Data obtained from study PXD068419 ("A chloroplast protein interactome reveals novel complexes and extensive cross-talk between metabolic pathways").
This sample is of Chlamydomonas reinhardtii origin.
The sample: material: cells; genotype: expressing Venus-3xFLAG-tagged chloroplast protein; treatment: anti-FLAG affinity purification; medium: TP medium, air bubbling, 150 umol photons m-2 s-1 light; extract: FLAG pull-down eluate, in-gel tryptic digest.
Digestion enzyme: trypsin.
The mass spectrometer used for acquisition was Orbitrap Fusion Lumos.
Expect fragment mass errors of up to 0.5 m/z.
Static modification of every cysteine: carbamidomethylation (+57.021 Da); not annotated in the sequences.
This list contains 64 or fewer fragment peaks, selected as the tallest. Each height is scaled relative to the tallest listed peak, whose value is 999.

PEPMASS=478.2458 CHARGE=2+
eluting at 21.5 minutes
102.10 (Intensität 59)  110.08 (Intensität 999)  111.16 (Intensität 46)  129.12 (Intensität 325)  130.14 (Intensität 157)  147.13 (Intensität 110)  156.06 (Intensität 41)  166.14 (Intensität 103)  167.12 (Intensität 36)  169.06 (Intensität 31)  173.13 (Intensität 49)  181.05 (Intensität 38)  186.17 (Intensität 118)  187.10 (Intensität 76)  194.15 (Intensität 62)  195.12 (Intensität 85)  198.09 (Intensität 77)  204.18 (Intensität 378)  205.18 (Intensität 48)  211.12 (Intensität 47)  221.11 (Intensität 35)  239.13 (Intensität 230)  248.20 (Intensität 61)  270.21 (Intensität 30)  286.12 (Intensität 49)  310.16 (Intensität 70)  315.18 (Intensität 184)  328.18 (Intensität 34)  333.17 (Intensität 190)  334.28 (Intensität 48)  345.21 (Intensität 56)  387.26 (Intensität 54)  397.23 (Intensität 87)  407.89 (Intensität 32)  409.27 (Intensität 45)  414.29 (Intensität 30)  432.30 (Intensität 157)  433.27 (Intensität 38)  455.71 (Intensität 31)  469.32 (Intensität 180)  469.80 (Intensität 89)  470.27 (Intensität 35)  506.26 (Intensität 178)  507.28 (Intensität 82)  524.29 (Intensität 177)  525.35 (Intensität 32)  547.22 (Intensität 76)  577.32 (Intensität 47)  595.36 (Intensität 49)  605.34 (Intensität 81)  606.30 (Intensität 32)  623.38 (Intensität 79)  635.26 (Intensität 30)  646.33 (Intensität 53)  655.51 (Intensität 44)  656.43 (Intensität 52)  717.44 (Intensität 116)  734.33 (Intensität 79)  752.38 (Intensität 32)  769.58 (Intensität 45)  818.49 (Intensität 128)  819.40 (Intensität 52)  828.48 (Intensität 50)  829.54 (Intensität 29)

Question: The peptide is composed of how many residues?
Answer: The peptide has 9 residues.

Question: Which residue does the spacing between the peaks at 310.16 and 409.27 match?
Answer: Between the peaks lies a gap of 99.11, matching valine (V), for which the residue mass is 99.07.

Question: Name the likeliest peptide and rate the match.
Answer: HTAVDVEGK
Probability correct: 0.99

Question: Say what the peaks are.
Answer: 129.12 (y1-H2O) | 147.13 (y1) | 186.17 (y2-H2O) | 204.18 (y2) | 211.12 (a2) | 221.11 (b2-H2O) | 239.13 (b2) | 310.16 (b3) | 315.18 (y3-H2O) | 333.17 (y3) | 409.27 (b4) | 414.29 (y4-H2O) | 432.30 (y4) | 433.27 (y4 13C) | 469.32 (p-H2O++) | 506.26 (b5-H2O) | 524.29 (b5) | 525.35 (b5 13C) | 547.22 (y5) | 595.36 (a6) | 605.34 (b6-H2O) | 606.30 (b6-H2O 13C) | 623.38 (b6) | 646.33 (y6) | 717.44 (y7) | 734.33 (b7-H2O) | 752.38 (b7) | 818.49 (y8) | 819.40 (y8 13C)

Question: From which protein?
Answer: glutamate--tRNA ligase (CHLRE_11g467547v5, A8JF35), residues 549 to 557.

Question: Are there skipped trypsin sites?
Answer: No, none.

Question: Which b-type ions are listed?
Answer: b2, b3, b4, b5, b6 and b7.

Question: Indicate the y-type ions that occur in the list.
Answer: y1, y2, y3, y4, y5, y6, y7 and y8.